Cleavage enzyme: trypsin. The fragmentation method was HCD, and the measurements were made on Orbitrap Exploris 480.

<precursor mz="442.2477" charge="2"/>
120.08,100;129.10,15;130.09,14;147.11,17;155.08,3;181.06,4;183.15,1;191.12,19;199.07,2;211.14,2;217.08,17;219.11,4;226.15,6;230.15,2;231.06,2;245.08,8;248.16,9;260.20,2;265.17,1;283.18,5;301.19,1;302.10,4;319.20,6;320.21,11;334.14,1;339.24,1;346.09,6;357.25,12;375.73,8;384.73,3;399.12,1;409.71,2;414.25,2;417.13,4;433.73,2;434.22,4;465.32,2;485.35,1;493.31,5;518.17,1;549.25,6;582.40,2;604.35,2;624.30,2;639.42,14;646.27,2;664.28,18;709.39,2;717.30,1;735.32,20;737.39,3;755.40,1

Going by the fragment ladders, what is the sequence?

The precursor m/z of 442.2477 at charge 2+ translates to a neutral mass of 882.481 Da.

We read the y series from the C-terminus, starting from water plus a proton (19.018):
y1 147.11: +128.09 = K
y2 260.20: +113.09 = L/I
y3 357.25: +97.05 = P
y4 485.35: +128.10 = K
y5 582.40: +97.05 = P
y6 639.42: +57.02 = G
MH+ minus the last y ion: 244.07 = a gap (could be D + E, in either order)

The b series is read from the N-terminus and starts from a proton (1.007):
b2 245.08: +244.07 = a gap (could be D + E, or M(+15.99) + P, in either order)
b3 302.10: +57.02 = G
b ion 624.30: +322.20 = a stretch that the mass alone does not identify
b ion 737.39: +113.09 = L/I
Last b -> MH+ - H2O (whole peptide): 128.09 = K

What the steps support is [gap 244.07]GPKPLK; they leave the rest open. L stands for leucine or isoleucine, which have the same mass.

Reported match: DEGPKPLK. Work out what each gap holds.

Gap 244.07 -> DE (244.070)
Peptide mass: 882.481 Da (calculated).

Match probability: 99%
Labelled peaks:
* 129.10 = y1-H2O
* 130.09 = y1-NH3
* 147.11 = y1
* 217.08 = a2
* 245.08 = b2
* 260.20 = y2
* 283.18 = int. GPK
* 302.10 = b3
* 320.21 = y6 2+
* 339.24 = y3-H2O
* 357.25 = y3
* 375.73 = y7-H2O 2+
* 384.73 = y7 2+
* 433.73 = precursor-NH3 2+
* 485.35 = y4
* 582.40 = y5
* 624.30 = b6
* 639.42 = y6
* 709.39 = a7
* 737.39 = b7